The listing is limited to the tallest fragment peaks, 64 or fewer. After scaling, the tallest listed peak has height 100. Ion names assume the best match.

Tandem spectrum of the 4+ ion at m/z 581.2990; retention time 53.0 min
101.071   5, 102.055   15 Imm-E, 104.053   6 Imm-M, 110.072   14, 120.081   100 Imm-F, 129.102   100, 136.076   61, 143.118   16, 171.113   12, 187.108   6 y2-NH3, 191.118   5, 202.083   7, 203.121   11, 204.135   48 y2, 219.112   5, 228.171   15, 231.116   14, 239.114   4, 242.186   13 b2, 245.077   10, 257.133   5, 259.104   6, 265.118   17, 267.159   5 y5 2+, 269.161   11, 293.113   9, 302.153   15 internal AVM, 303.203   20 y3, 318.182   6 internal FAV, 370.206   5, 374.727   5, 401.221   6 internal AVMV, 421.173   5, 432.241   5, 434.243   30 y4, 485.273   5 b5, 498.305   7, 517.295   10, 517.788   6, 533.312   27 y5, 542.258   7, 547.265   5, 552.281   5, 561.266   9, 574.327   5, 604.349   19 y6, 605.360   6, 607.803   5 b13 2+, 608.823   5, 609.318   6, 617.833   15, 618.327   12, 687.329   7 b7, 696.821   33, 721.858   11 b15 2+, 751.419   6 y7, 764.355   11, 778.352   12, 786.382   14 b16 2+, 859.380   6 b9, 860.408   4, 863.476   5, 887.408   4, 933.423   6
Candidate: LKAGDSDGDGKIGIDEFAVMVKG
P(correct): 0.99
Modified residues: none | Formula: C100H164N26O35S | Calculated mass: 2321.1573 Da | Precursor error: +4.1 ppm | Share of listed intensity explained: 42% | Bond coverage: 12 of 22 | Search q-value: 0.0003 | Precursor neutral mass: 2321.167 Da | Order not shown by the fragments: L1-K2, A3-D5, S6-D7, G8-D9, G10-G13, I14-D15, K22-G23

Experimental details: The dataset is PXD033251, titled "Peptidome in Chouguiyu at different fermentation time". The biological source of the sample is Siniperca chuatsi. The study profiles the peptidome of Chouguiyu, a traditional fermented mandarin fish, after 0, 4 and 8 days of fermentation, with three samples per time point. It aims to identify ACE inhibitory peptides, their precursor proteins, and the microbes whose proteases may form them. Digestion protocol: none (no protease). Fragmentation was carried out by HCD, with Q Exactive HF as the instrument.